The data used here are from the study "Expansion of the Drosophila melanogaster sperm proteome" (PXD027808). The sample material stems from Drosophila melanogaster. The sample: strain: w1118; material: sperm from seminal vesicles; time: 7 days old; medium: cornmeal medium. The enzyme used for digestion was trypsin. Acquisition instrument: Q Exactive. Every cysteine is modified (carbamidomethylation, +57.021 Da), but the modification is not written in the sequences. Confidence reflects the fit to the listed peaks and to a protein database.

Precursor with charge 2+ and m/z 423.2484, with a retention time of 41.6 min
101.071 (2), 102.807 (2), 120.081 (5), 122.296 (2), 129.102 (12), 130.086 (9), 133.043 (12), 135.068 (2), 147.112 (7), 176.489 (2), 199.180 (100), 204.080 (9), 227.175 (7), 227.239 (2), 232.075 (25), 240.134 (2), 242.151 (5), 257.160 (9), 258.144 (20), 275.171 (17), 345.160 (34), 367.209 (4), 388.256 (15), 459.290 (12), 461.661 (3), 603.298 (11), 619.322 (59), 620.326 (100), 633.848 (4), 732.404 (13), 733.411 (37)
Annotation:
199.180,a2
619.322,y5
345.160,int. ICA
232.075,int. CA
258.144,y2-NH3
275.171,y2
388.256,y3
732.404,y6
459.290,y4
129.102,y1-H2O
133.043,imm(C(cam))
257.160,y2-H2O
204.080,int. CA-CO
130.086,y1-NH3
147.112,y1
227.175,b2
242.151,int. LQ
101.071,imm(Q)
Best candidate: LICALQK
Estimated confidence: 0.99
Molecular formula: C37H68N10O10S | Calculated mass: 844.4841 Da | Precursor mass error: -2.1 ppm | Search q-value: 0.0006 | Measured neutral mass: 844.482 Da